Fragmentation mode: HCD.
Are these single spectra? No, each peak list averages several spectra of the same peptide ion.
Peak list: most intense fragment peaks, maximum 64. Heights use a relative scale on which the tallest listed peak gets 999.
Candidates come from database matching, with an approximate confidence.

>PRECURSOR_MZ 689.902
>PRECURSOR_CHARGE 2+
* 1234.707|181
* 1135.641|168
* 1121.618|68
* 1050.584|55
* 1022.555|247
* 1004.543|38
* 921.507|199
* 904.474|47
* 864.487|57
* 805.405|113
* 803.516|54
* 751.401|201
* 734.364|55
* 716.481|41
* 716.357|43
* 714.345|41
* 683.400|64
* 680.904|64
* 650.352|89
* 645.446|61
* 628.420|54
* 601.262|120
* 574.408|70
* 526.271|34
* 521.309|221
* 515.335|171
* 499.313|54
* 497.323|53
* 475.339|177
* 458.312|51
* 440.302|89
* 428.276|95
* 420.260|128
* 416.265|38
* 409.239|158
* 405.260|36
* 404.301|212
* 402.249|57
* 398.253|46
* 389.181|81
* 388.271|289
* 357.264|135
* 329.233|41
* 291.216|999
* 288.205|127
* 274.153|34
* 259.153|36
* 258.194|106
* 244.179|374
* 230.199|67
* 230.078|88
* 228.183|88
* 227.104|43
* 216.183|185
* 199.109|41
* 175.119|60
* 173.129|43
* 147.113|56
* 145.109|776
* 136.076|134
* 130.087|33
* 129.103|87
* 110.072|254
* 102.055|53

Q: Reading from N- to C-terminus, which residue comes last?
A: K (lysine).

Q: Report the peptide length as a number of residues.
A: 11 residues long.

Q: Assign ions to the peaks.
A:
| m/z | ion |
|---|---|
| 291.22 | y1 +K(+144.10) |
| 404.30 | y2 +L |
| 475.34 | y3 +A |
| 574.41 | y4 +V |
| 645.45 | y5 +A |
| 716.48 | y6 +A |
| 803.52 | y7 +S |
| 1050.58 | y9 +SC(+57.02) |
| 1121.62 | y10 +A |
| 258.19 | b1 +(+144.10)-L |
| 329.23 | b2 +A |
| 416.27 | b3 +S |
| 734.36 | b6 +C(+57.02)SA |
| 805.41 | b7 +A |
| 904.47 | b8 +V |
| 458.31 | y3-17 |
| 628.42 | y5-17 |
| 398.25 | b3-18 |
| 716.36 | b6-18 |
| 230.20 | a1 |
| 388.27 | a3 |
| 680.90 | precursor-18^2 |
| 145.11 | intact tag |

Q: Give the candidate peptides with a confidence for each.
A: (+144.10)-LASC(+57.02)SAAVALK(+144.10) - almost certain

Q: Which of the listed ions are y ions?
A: y1, y2, y3, y4, y5, y6, y7, y9 and y10.

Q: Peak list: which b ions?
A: b1, b2, b3, b6, b7 and b8.

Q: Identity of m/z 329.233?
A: m/z 329.233 is b2: the first 2 residues (LA), charge 1+.